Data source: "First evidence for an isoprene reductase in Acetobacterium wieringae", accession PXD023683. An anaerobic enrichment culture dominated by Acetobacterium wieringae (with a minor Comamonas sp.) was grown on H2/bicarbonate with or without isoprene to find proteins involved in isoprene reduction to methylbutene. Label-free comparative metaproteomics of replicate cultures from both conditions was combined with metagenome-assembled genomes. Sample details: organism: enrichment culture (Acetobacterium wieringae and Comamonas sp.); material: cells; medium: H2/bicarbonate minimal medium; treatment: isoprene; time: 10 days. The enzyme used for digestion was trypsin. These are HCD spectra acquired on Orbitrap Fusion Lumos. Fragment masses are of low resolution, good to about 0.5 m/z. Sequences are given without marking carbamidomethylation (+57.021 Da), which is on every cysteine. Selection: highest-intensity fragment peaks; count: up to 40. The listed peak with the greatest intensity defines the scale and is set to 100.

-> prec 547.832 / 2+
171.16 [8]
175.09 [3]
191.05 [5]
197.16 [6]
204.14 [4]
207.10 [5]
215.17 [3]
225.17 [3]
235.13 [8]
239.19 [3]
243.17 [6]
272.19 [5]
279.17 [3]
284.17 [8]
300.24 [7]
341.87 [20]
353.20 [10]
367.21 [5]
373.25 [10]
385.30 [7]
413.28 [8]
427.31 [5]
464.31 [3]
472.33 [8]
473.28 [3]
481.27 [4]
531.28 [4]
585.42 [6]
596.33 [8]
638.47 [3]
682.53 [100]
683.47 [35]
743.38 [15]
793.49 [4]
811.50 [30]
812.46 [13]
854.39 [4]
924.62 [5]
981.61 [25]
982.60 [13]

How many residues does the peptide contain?
The peptide is 10 residues long.

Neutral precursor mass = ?
The value is 1093.649 Da, the product of (m/z − 1.00728) and 2.

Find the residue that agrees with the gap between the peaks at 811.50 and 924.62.
That is a gap of 113.12, so it matches leucine or isoleucine (L/I) (residue mass 113.08).

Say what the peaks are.
171.16 = b(2), 175.09 = y(1), 272.19 = y(2), 284.17 = b(3), 341.87 = y(6)++, 373.25 = y(3), 385.30 = a(4), 413.28 = b(4), 472.33 = y(4), 473.28 = y(4) isotope, 585.42 = y(5), 682.53 = y(6), 683.47 = y(6) isotope, 793.49 = y(7)-H2O, 811.50 = y(7), 812.46 = y(7) isotope, 924.62 = y(8), 981.61 = y(9), 982.60 = y(9) isotope

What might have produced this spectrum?
- IGIEPLVTPR, probability 99%